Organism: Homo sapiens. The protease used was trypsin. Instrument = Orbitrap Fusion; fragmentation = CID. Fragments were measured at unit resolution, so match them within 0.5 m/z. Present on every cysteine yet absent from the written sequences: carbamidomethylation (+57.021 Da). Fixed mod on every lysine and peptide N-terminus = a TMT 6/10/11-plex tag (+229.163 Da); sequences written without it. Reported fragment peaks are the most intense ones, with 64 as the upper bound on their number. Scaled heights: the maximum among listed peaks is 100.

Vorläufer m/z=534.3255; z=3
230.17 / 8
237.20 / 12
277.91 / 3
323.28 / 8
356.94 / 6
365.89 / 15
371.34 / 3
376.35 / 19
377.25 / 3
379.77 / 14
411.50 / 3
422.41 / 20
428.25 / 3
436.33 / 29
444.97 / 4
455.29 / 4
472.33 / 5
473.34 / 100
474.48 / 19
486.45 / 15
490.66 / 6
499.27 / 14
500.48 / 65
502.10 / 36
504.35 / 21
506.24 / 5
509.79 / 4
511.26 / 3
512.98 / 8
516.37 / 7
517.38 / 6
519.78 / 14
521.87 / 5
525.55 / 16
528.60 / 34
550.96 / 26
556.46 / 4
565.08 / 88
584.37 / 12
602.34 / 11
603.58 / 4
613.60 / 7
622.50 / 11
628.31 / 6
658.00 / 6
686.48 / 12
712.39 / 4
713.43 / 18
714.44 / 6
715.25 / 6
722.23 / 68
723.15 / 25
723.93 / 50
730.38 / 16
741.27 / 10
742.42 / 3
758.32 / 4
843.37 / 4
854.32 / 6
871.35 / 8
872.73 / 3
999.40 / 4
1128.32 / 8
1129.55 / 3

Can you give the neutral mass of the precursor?
It comes to 1599.955 Da, via (m/z − 1.00728) × 3.

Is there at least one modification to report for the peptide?
Modifications to report: none.

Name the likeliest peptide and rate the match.
* RVCLIQEPK (99%)

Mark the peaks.
237.20 = y2++, 323.28 = b3++, 365.89 = y4++, 376.35 = y1+, 377.25 = y1+ M+1, 379.77 = b4++, 422.41 = y5++, 436.33 = b5++, 455.29 = y2-H2O+, 473.34 = y2+, 474.48 = y2+ M+1, 500.48 = b6++, 528.60 = p-H2O+++, 565.08 = b7++, 584.37 = y3-H2O+, 602.34 = y3+, 613.60 = b8++, 628.31 = b3-NH3+, 713.43 = y4-NH3+, 714.44 = y4-NH3+ M+1, 730.38 = y4+, 758.32 = b4+, 843.37 = y5+, 871.35 = b5+

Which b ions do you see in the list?
b3, b4, b5, b6, b7 and b8.

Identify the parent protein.
SURP and G-patch domain-containing protein 2 (SUGP2, Q8IX01), residues 968 to 976.